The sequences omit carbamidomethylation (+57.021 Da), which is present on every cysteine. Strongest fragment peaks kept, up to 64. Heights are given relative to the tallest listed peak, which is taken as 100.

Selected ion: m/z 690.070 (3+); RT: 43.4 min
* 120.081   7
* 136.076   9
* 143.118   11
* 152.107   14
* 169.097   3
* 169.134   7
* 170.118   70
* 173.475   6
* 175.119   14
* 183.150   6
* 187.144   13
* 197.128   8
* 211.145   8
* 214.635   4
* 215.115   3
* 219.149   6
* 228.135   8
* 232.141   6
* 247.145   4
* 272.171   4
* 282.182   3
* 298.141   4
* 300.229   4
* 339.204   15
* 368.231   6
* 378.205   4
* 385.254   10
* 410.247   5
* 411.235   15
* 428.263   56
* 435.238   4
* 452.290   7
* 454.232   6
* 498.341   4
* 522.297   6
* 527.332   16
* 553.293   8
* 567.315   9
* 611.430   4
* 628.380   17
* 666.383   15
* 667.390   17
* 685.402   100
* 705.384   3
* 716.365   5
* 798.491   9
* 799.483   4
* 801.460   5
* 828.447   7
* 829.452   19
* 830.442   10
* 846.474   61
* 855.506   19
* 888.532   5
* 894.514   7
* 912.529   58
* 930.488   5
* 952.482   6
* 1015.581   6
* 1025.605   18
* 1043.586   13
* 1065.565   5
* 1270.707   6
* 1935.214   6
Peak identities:
m/z 136.076: imm. Y
m/z 169.134: internal VP-CO
m/z 175.119: y1
m/z 183.150: a2
m/z 197.128: internal VP
m/z 211.145: b2
m/z 214.635: y4^2
m/z 215.115: y2-NH3
m/z 228.135: internal IGG
m/z 232.141: y2
m/z 339.204: internal PLQ
m/z 378.205: internal YK[hydroxyisobutyryl]
m/z 411.235: y4-NH3
m/z 428.263: y4
m/z 452.290: b4
m/z 454.232: internal PLQD
m/z 522.297: b8^2
m/z 527.332: y5
m/z 567.315: b5
m/z 628.380: y6
m/z 666.383: b6
m/z 667.390: y7-H2O
m/z 685.402: y7
m/z 716.365: internal PLQDVY
m/z 798.491: y8
m/z 829.452: b7
m/z 855.506: y9
m/z 894.514: y10-H2O
m/z 912.529: y10
m/z 1015.581: a8
m/z 1025.605: y11
m/z 1043.586: b8
m/z 1270.707: b11
Peptide: LPLQDVYK[hydroxyisobutyryl]IGGIGTVPVGR (probable)
Modified residues: hydroxyisobutyrylation on K8
Elemental formula: C95H158N24O27
Intensity explained: 63%
Bond coverage: 15 of 18
Measured neutral mass: 2067.188 Da
Order not shown by the fragments: L1-P2, L3-Q4, P16-V17

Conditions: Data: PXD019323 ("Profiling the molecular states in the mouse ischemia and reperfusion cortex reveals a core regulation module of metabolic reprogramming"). The sample is from Mus musculus. Digestion of the proteins employed trypsin. For these measurements the instrument was Q Exactive Plus and fragmentation was done by HCD.